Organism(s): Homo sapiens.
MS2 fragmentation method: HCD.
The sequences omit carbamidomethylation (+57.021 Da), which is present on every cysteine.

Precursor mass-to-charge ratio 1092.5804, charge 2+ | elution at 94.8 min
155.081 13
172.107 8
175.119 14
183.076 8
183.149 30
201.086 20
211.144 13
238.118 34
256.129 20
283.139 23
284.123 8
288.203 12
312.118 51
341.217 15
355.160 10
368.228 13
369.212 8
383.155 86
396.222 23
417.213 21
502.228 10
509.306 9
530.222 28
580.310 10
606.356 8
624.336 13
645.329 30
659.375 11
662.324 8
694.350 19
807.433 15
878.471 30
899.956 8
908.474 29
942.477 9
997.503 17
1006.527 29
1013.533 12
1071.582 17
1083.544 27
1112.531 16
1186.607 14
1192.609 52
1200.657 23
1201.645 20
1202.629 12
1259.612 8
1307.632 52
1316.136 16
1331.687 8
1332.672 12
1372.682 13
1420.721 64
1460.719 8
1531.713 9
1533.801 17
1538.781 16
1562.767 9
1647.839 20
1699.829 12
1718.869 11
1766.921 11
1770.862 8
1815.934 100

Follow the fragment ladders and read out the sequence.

The precursor at m/z 1092.5804, charge 2+, has a neutral mass of 2183.146 Da.

Reading from the C-terminal end, the y series starts at water plus a proton (19.018):
y1 175.119: +156.101 = R
y2 288.203: +113.084 = L/I
y4 580.310: +292.107 = a gap consistent with E + Y
y5 694.350: +114.040 = N
y6 807.433: +113.083 = L/I
y7 878.471: +71.038 = A
y8 1006.527: +128.056 = Q
y9 1192.609: +186.082 = W
y10 1307.632: +115.023 = D
y11 1420.721: +113.089 = L/I
y12 1533.801: +113.080 = L/I
y13 1647.839: +114.038 = N
y14 1718.869: +71.030 = A
y15 1815.934: +97.065 = P
Remainder from the last y ion to MH+: 368.22 = residues left unassigned

The b series goes from the N-terminus, and its starting value is a proton (1.007):
b? 256.129: +255.122 = residues left unassigned
b? 369.212: +113.083 = L/I

Result: [gap 255.122]LPANLLDWQALN[gap 292.107]LR, incomplete where a mass is shown. Mass does not tell L from I, so L stands for either.

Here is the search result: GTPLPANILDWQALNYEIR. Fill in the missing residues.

GTP accounts for the 255.122 gap (calc. 255.122).
YE accounts for the 292.107 gap (calc. 292.106).
Whole peptide: calculated 2183.138 Da, measured 2183.146.

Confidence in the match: probable, 90%
Fragment annotation: y1 175.119 | PL-CO internal 183.149 | PL internal 211.144 | b3-H2O 238.118 | b3 256.129 | PAN internal 283.139 | y2 288.203 | a4 341.217 | b4 369.212 | LPAN internal 396.222 | PANIL internal 509.306 | y4 580.310 | PLPANI internal 606.356 | PANILD internal 624.336 | y5 694.350 | y6 807.433 | y7 878.471 | y15-NH3^2 899.956 | y15^2 908.474 | y8 1006.527 | y17^2 1013.533 | y9 1192.609 | y10 1307.632 | y11 1420.721 | y12 1533.801 | y13 1647.839 | y14 1718.869 | y15 1815.934